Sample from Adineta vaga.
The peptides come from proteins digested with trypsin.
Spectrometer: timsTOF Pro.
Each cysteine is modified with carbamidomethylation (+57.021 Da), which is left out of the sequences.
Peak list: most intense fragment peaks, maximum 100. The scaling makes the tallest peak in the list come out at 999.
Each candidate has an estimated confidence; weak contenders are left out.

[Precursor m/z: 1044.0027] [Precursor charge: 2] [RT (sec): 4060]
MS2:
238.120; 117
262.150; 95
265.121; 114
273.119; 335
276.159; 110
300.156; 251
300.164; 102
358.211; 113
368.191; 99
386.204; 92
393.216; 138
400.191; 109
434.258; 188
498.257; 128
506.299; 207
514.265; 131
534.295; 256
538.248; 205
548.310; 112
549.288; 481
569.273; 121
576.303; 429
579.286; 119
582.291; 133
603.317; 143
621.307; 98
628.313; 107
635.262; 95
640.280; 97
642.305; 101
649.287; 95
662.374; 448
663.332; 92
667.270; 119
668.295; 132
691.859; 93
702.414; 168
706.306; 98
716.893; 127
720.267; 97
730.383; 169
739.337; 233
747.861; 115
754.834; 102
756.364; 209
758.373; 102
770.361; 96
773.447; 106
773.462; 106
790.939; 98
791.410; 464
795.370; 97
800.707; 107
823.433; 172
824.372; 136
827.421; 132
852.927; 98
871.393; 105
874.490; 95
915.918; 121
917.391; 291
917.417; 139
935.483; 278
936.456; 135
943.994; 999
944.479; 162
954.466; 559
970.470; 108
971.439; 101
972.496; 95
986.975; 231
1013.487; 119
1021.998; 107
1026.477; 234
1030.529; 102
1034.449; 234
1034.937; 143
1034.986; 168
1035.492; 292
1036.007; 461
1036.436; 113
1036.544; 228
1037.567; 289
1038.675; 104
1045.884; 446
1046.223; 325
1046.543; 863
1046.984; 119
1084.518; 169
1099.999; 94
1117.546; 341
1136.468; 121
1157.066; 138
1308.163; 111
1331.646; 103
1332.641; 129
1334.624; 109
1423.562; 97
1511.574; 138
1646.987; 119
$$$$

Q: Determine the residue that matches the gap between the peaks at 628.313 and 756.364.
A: The step is 128.051; glutamine (Q) has residue mass 128.059 and matches it.

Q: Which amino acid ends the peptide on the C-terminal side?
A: Lysine, i.e. K.

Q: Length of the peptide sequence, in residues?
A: 18 amino acid residues.

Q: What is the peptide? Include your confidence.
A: {"NTGLQNQDVYYELDSLSK": "99%"}

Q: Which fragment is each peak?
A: 273.119 -> b3; 358.211 -> a4; 368.191 -> b4-H2O; 386.204 -> b4; 434.258 -> y4; 514.265 -> b5; 549.288 -> y5; 628.313 -> b6; 662.374 -> y6; 739.337 -> b7-NH3; 756.364 -> b7; 791.410 -> y7; 871.393 -> b8; 936.456 -> y16^2; 954.466 -> y8; 970.470 -> b9; 986.975 -> y17^2; 1034.986 -> parent-H2O^2; 1035.492 -> parent-NH3^2; 1117.546 -> y9; 1331.646 -> y11; 1332.641 -> y11 M+1